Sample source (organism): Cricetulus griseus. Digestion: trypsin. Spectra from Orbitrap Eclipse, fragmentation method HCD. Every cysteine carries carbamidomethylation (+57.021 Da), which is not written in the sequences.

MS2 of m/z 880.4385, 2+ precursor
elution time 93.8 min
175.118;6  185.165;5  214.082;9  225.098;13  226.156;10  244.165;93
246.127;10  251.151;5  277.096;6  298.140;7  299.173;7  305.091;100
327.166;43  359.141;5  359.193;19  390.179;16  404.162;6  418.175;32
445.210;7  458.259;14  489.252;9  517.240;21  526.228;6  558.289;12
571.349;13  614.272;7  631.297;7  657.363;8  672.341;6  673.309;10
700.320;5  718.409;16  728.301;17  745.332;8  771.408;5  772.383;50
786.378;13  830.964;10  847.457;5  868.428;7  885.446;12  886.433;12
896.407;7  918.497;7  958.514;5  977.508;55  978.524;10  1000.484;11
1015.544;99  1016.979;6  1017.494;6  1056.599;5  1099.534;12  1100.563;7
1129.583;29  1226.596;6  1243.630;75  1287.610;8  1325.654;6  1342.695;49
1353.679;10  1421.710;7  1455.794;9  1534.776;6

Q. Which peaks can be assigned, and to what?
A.
* 244.165 = y2 +PK
* 359.193 = y3 +D
* 458.259 = y4 +V
* 571.349 = y5 +I
* 718.409 = y6 +F
* 847.457 = y7 +E
* 918.497 = y8 +A
* 1015.544 = y9 +P
* 1129.583 = y10 +N
* 1243.630 = y11 +N
* 1342.695 = y12 +V
* 1455.794 = y13 +I
* 305.091 = b3 +SGC
* 418.175 = b4 +I
* 517.240 = b5 +V
* 631.297 = b6 +N
* 745.332 = b7 +N
* 226.156 = y2-H2O
* 1226.596 = y11-NH3
* 1325.654 = y12-NH3
* 614.272 = b6-NH3
* 728.301 = b7-NH3
* 896.407 = b9-NH3
* 277.096 = a3
* 390.179 = a4
* 489.252 = a5
* 298.140 = internal-PAE
* 445.210 = internal-PAEF
* 558.289 = internal-PAEFI
* 657.363 = internal-PAEFIV

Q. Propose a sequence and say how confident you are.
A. SGCIVNNPAEFIVDPK
Confidence in the match: 0.99